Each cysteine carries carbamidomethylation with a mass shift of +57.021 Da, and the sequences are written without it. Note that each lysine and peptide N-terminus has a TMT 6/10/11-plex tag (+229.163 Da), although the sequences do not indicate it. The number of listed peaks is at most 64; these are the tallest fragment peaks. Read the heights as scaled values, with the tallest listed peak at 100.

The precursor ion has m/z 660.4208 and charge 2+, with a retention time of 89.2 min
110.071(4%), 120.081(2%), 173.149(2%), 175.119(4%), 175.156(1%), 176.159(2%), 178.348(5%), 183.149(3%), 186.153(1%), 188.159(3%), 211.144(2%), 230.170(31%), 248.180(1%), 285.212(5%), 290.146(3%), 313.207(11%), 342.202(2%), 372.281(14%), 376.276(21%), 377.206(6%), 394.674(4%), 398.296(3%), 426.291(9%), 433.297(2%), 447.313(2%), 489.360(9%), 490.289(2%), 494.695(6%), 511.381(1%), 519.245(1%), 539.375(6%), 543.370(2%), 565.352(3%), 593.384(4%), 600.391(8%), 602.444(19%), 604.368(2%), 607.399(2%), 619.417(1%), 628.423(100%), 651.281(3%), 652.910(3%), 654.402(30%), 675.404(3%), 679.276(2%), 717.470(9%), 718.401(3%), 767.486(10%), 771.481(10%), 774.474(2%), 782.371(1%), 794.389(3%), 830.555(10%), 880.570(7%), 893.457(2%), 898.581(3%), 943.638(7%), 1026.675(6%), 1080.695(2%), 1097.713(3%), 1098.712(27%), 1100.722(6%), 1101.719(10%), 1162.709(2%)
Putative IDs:
* M(+15.99)ILDLLK, strong
* M(+15.99)LLDILK, very weak
Mods: oxidation on M1
Monoisotopic mass: 1318.8300 Da
Intensity explained: 59%
Cleavages seen: 6 of 6
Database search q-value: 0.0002
Neutral mass: 1318.827 Da
Identified fragments for the first candidate:
mz,ion
628.423,precursor-CH4SO++
230.170,tag ion
654.402,b(4)-CH4SO
376.276,y(1)
602.444,y(3)
830.555,y(5)
767.486,b(5)-CH4SO
717.470,y(4)
489.360,y(2)
426.291,b(2)-CH4SO
880.570,b(6)-CH4SO
943.638,y(6)
539.375,b(3)-CH4SO
377.206,b(1)
718.401,b(4)
490.289,b(2)

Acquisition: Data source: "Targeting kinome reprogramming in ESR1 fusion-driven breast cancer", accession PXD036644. Species in the dataset: Homo sapiens and Mus musculus. The study profiles proteome, phosphoproteome and enriched kinome of estrogen receptor-positive breast cancer patient-derived xenograft tumors, including ESR1 fusion-driven models, to find kinase reprogramming that could be targeted. Tumors were compared in multiplexed TMT experiments with deep fractionation and by targeted kinobead assays. Enzymatic digestion was performed using trypsin. Note that the data were acquired on LTQ Orbitrap with HCD fragmentation.